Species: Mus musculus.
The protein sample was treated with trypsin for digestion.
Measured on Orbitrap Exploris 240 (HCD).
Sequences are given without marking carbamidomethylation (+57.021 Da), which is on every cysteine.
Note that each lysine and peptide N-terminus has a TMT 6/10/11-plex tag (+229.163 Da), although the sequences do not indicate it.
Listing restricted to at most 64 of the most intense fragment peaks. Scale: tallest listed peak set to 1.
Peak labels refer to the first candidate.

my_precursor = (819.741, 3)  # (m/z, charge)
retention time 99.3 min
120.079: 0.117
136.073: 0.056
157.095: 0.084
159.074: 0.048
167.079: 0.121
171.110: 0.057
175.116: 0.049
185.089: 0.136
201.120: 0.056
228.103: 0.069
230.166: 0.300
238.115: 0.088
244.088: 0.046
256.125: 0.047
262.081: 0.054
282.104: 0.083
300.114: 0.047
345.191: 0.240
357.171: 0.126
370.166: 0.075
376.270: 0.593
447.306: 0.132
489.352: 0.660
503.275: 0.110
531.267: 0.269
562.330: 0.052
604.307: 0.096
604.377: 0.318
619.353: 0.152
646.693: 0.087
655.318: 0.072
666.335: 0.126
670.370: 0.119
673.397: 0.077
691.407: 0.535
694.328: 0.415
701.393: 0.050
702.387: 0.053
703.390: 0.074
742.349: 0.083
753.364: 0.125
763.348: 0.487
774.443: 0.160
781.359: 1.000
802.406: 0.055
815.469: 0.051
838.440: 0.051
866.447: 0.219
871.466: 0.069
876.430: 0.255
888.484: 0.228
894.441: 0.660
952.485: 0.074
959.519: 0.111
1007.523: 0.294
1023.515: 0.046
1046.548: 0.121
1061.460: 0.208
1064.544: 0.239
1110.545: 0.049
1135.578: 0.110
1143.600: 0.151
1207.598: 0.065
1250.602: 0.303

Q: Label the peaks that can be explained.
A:
* 136.07 = imm. Y
* 157.10 = internal-PS-CO
* 159.07 = internal-SA
* 167.08 = internal-PS-H2O
* 171.11 = internal-LG
* 185.09 = internal-PS
* 201.12 = internal-SI
* 230.17 = tag ion
* 238.12 = internal-PSA-H2O
* 244.09 = internal-GAD
* 256.13 = internal-PSA
* 262.08 = internal-NM(ox)
* 282.10 = internal-DPS-H2O
* 300.11 = internal-DPS
* 345.19 = b1+
* 357.17 = internal-LGAD
* 370.17 = internal-PSAN
* 376.27 = y1+
* 489.35 = y2+
* 503.28 = a2+
* 531.27 = b2+
* 604.31 = y9++
* 604.38 = y3+
* 666.34 = a3+
* 673.40 = y4-H2O+
* 691.41 = y4+
* 694.33 = b3+
* 753.36 = a4+
* 763.35 = b4-H2O+
* 774.44 = y5-CH4SO+
* 781.36 = b4+
* 838.44 = y5+
* 866.45 = a5+
* 876.43 = b5-H2O+
* 888.48 = y6-CH4SO+
* 894.44 = b5+
* 952.49 = y6+
* 959.52 = y7-CH4SO+
* 1007.52 = b6+
* 1023.52 = y7+
* 1046.55 = y8-CH4SO+
* 1064.54 = b7+
* 1110.55 = y8+
* 1135.58 = b8+
* 1143.60 = y9-CH4SO+
* 1207.60 = y9+
* 1250.60 = b9+

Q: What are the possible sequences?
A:
1. DWYSILGADPSANM(ox)SDLK | 99%

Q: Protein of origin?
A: DnaJ homolog subfamily C member 24 (Dnajc24, Q91ZF0), residues 10 to 27.